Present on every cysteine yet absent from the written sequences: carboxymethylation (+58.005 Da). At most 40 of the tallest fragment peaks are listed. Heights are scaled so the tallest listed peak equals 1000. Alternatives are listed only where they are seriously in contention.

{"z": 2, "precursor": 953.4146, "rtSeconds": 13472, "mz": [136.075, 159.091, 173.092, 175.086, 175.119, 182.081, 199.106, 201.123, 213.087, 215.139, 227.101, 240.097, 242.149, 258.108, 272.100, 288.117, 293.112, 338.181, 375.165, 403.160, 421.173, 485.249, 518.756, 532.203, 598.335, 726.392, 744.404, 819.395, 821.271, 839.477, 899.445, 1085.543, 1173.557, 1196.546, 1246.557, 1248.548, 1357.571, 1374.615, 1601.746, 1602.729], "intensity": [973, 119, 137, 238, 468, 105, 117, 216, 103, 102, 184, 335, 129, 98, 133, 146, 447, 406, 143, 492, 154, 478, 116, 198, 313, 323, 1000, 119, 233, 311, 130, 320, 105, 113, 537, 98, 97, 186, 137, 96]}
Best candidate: [Gln->pyro-Glu]-QQYEQCMDLQLFYR (confidence 0.99)
Modified residues: cyclisation to pyroglutamate on the N-terminus
Calculated mass: 1904.8073 Da
Precursor mass error: +3.8 ppm
Intensity explained: 64%
Cleavages seen: 11 of 13
Precursor neutral mass: 1904.815 Da
Residues whose order the peaks leave open: Q1-Q2, M7-D8
Ions assigned: 136.08 (Imm-Y), 1246.56 (y9), 403.16 (b3), 485.25 (y3), 175.12 (y1), 293.11 (YE internal), 338.18 (y2), 240.10 (b2), 726.39 (y5), 1085.54 (y8), 598.34 (y4), 839.48 (y6), 821.27 (b6), 532.20 (b4), 1374.62 (y10), 421.17 (QYE internal), 375.17 (a3), 242.15 (LQ internal), 258.11 (EQ internal)

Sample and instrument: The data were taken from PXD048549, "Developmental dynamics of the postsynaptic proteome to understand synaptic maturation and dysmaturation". The study's record names Callithrix jacchus and Mus musculus. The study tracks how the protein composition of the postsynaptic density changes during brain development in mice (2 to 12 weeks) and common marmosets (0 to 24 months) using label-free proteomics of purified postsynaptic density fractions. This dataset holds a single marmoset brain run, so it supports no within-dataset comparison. Recorded for this sample: health: normal; time: adult; extract: postsynaptic density fraction. Peptides were generated by digestion with trypsin. Instrument and fragmentation method: Q Exactive HF-X, HCD.